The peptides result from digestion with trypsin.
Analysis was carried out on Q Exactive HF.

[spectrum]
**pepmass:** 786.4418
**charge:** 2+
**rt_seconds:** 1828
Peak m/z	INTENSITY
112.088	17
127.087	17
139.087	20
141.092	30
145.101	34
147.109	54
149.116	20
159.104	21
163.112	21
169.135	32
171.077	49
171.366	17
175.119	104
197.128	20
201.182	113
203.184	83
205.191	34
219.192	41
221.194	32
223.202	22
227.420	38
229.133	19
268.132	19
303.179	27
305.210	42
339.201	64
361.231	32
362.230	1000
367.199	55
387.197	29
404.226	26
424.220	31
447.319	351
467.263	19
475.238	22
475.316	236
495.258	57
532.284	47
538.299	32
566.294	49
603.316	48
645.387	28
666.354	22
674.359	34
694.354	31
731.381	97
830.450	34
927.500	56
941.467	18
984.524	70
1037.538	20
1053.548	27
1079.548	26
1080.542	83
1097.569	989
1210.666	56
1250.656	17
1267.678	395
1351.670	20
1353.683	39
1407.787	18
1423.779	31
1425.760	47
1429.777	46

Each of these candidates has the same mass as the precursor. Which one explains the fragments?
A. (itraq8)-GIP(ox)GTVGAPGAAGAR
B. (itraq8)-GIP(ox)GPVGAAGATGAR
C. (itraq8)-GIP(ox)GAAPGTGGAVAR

Answer B: (itraq8)-GIP(ox)GPVGAAGATGAR.

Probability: 0.90
What each peak is: immonium R-NH3 (112.088), internal PV-CO (169.135), internal P(ox)G (171.077), y1 (175.119), internal PV (197.128), y2-NH3 (229.133), internal P(ox)GP (268.132), y3 (303.179), b1 (362.230), internal P(ox)GPV (367.199), y4-NH3 (387.197), y4 (404.226), internal P(ox)GPVG (424.220), a2 (447.319), b2 (475.316), internal P(ox)GPVGA (495.258), y6 (532.284), y7 (603.316), b4 (645.387), y8 (674.359), y9 (731.381), y10 (830.450), y11 (927.500), y12 (984.524), y13-NH3 (1080.542), y13 (1097.569), y14 (1210.666)